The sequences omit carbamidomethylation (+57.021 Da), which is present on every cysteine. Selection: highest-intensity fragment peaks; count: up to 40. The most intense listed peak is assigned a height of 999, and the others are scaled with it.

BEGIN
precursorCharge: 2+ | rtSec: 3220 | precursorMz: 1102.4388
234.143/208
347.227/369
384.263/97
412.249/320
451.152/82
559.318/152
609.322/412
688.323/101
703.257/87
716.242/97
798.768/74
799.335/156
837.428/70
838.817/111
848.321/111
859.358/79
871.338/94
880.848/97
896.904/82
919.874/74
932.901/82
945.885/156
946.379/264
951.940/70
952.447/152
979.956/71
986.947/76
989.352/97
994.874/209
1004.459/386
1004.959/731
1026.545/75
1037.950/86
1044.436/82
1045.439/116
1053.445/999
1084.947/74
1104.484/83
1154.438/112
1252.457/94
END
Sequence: KSPVFS[Phospho]DEDS[Phospho]DLDFDISK, fairly confident
Mods: phosphorylation on S6 and phosphorylation on S10 | Explained intensity: 50% | Cleavages seen: 8 of 17 | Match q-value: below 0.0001 | Precursor neutral mass: 2202.863 Da
Peak labels:
  234.143 y2
  347.227 y3
  412.249 b4
  559.318 b5
  609.322 y5
  837.428 y7
  945.885 y16-98(2+)
  946.379 y16-98(2+)+i
  952.447 y8
  994.874 y16(2+)
  1053.445 precursor-98(2+)
  1154.438 b10-98

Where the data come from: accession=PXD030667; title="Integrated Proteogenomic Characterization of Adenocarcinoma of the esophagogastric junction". Organism: Homo sapiens. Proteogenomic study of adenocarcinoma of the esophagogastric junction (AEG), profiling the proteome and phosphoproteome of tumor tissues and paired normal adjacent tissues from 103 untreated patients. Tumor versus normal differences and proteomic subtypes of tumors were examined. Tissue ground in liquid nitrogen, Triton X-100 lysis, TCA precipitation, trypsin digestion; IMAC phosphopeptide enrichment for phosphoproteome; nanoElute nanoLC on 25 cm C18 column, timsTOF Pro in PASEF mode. The digestion used trypsin.